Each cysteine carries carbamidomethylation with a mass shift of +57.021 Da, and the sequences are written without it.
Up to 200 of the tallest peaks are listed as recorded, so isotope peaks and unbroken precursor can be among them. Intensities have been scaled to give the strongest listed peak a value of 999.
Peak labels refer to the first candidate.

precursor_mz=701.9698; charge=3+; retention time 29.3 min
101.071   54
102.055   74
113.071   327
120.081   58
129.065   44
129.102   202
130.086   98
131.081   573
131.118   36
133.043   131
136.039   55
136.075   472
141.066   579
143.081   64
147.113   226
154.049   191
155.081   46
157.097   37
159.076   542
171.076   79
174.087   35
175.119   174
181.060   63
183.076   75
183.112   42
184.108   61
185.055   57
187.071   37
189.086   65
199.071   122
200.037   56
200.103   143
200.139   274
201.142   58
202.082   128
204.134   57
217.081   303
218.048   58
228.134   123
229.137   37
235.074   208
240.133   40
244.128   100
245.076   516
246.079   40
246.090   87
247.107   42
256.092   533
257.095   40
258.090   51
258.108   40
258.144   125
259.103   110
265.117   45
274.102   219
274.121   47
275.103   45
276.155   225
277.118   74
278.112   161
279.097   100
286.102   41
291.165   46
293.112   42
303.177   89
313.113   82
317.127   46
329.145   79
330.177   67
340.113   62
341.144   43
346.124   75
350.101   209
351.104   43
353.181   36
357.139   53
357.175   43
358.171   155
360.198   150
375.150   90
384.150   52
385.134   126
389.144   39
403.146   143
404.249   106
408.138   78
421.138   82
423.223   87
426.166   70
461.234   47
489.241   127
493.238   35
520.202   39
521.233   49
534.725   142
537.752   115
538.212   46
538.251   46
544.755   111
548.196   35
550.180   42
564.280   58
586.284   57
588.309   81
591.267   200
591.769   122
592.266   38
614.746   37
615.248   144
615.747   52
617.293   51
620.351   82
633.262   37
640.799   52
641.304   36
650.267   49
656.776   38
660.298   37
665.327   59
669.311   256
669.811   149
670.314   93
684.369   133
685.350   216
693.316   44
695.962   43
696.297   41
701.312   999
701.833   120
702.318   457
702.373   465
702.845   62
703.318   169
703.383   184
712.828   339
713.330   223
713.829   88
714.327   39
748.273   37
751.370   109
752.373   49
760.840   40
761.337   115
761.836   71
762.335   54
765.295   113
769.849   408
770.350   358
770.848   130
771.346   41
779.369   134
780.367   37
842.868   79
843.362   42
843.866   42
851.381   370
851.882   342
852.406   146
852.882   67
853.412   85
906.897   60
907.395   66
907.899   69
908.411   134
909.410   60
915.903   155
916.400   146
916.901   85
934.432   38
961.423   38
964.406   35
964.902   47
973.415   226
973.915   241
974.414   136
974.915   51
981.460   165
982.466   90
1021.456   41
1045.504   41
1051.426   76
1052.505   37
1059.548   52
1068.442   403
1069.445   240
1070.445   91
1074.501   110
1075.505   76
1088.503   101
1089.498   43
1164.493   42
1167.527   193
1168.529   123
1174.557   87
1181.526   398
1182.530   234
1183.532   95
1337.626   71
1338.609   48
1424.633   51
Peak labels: y(1) +K (147.113), y(2) +E (276.155), y(3) +K (404.249), y(4) +C (564.280), y(5) +T (665.327), y(6) +N (779.369), y(7) +E (908.411), y(8) +C (1068.442), y(8)(2+) (534.725), y(9) +I (1181.526), y(9)(2+) (591.267), y(10)(2+) +V (640.799), y(11) +G (1337.626), y(11)(2+) (669.311), y(12)(2+) +S (712.828), y(13)(2+) +N (769.849), y(14)(2+) +Y (851.381), y(15)(2+) +E (915.903), y(16)(2+) +D (973.415), b(2) +GT (159.076), b(3) +D (274.102), b(4) +E (403.146), y(1)-18 (129.102), y(1)-17 (130.086), y(2)-18 (258.144), y(8)-17 (1051.426), y(9)-17 (1164.493), y(13)-18(2+) (760.840), y(13)-17(2+) (761.337), y(14)-17(2+) (842.868), y(15)-18(2+) (906.897), y(16)-18(2+) (964.406), y(16)-17(2+) (964.902), b(2)-18 (141.066), b(3)-18 (256.092), b(4)-18 (385.134), b(5)-18 (548.196), a(2) (131.081), a(4) (375.150), parent-18(3+) (695.962), int GV (157.097), int NS-28 (174.087), int TD-28 (189.086), int TD-18 (199.071), int NS (202.082), int TD (217.081), int SGV (244.128), int DE (245.076), int NSG (259.103), int EY-28 (265.117), int IC (274.121), int EY-18 (275.103), int YN (278.112), int EY (293.112), int TDE (346.124), int NSGV (358.171), int DEY (408.138), imm(E) (102.055), imm(C(cam)) (133.043), imm(Y) (136.075), int DE isotope (246.079), b(3)-18 isotope (257.095), y(9)(2+) isotope (591.769), y(9)(2+) 2nd isotope (592.266), y(10)(2+) isotope (641.304), y(11)(2+) isotope (669.811), y(11)(2+) 2nd isotope (670.314), parent-18(3+) isotope (696.297), y(12)(2+) isotope (713.330), y(12)(2+) 2nd isotope (713.829), y(12)(2+) 3rd isotope (714.327), y(13)-17(2+) isotope (761.836), y(13)-17(2+) 2nd isotope (762.335), y(13)(2+) isotope (770.350), y(13)(2+) 2nd isotope (770.848), y(13)(2+) 3rd isotope (771.346), y(6) isotope (780.367), y(14)-17(2+) isotope (843.362), y(14)-17(2+) 2nd isotope (843.866), y(14)(2+) isotope (851.882), y(15)-18(2+) isotope (907.395), y(15)-18(2+) 2nd isotope (907.899), y(7) isotope (909.410), y(15)(2+) isotope (916.400), y(15)(2+) 2nd isotope (916.901), y(16)(2+) isotope (973.915), y(16)(2+) 2nd isotope (974.414), y(16)(2+) 3rd isotope (974.915), y(8) isotope (1069.445), y(8) 2nd isotope (1070.445), y(9) isotope (1182.530), y(9) 2nd isotope (1183.532)
Leading candidate: GTDEYNSGVICENTCKEK, firm, 99%
Modifications: only the fixed ones
Formula: C84H134N24O35S2
Source protein: Glucosidase 2 subunit beta (PRKCSH, P14314)
Position in protein: 102-119
Observed mass: 2102.888 Da

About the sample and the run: The analysed material came from Homo sapiens. Recorded for this sample: method: strong cation exchange fractionation; extract: strong cation exchange peptide fraction; fraction: SCX fraction 3. Fragmentation method: HCD.